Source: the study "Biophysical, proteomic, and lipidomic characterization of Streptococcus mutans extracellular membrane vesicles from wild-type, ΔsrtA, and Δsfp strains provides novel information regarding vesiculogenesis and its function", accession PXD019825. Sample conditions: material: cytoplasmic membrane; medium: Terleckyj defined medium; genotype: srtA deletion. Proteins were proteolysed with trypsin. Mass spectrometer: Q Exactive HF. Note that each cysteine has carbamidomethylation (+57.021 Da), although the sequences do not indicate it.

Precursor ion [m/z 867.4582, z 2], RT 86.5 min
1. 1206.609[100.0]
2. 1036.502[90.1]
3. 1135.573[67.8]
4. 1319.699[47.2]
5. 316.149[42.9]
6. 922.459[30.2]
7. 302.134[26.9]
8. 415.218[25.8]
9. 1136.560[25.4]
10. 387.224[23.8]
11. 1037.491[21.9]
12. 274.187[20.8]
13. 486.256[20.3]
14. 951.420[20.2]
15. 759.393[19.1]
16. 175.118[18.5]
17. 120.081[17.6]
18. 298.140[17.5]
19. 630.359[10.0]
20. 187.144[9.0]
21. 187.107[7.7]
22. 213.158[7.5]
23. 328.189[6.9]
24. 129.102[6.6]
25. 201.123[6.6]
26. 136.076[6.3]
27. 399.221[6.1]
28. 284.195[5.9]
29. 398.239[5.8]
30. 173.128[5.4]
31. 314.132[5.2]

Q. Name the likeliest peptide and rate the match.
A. ISDVLAVNYENLEVR
Posterior probability: 99%
Competing matches: none in contention

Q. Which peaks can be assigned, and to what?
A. 175.118 -> y1, 274.187 -> y2, 630.359 -> y5, 759.393 -> y6, 922.459 -> y7, 1036.502 -> y8, 1135.573 -> y9, 1206.609 -> y10, 1319.699 -> y11, 201.123 -> b2, 316.149 -> b3, 415.218 -> b4, 298.140 -> b3-18, 173.128 -> a2, 387.224 -> a4, 213.158 -> int VL, 284.195 -> int VLA, 302.134 -> int SDV, 398.239 -> int LAVN, 399.221 -> int DVLA, 136.076 -> immonium Y

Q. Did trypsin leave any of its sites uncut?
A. It has none.

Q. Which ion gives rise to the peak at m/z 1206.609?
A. mz=1206.609; ion=y10; description=the last 10 residues (AVNYENLEVR), charge 1+

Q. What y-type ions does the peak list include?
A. y1, y2, y5, y6, y7, y8, y9, y10 and y11.

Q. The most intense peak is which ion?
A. m/z 1206.609: y10, the last 10 residues (AVNYENLEVR), charge 1+.